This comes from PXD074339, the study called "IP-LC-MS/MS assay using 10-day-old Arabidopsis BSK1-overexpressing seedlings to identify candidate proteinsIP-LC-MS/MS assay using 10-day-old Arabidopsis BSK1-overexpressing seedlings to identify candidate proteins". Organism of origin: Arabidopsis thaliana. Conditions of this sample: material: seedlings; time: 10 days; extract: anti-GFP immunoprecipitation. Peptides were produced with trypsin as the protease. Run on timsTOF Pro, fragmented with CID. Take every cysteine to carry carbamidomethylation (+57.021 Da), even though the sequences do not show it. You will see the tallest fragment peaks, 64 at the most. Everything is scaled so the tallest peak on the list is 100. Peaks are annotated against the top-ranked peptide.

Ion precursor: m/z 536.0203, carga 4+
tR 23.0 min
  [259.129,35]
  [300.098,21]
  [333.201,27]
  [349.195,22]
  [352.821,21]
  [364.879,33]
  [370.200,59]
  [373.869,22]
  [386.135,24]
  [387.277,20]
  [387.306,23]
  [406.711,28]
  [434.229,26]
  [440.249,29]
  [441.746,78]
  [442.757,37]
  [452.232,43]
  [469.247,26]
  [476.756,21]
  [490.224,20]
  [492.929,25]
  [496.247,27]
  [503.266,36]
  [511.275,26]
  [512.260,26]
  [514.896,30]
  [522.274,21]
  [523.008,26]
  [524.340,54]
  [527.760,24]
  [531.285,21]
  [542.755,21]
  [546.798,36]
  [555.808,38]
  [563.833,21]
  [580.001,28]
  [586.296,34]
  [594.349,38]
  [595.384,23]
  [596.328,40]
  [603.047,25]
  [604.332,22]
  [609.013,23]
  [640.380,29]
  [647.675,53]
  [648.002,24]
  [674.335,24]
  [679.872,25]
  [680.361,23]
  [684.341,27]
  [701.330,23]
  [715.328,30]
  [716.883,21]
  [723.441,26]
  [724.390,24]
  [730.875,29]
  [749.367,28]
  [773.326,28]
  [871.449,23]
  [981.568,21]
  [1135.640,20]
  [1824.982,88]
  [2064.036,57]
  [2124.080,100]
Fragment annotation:
m/z 387.277: y3 +VIR
m/z 524.340: y4 +H
m/z 595.384: y5 +A
m/z 441.746: y8 2+ +DTA
m/z 981.568: y9 +V
m/z 555.808: y10 2+ +E
m/z 1824.982: y16
m/z 546.798: y10-H2O 2+
m/z 386.135: b4-H2O
Assignment: NSDSVRDKEEVDTAAHVIR [very likely]
Mods: none; Chemical formula: C87H145N29O34; Precursor mass error: +0.6 ppm; Share of listed intensity explained: 19%; Bond coverage: 7 of 18; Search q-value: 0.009; Observed mass: 2140.052 Da; Residues whose order the peaks leave open: N1-D3, S4-E9, D12-A14, V17-R19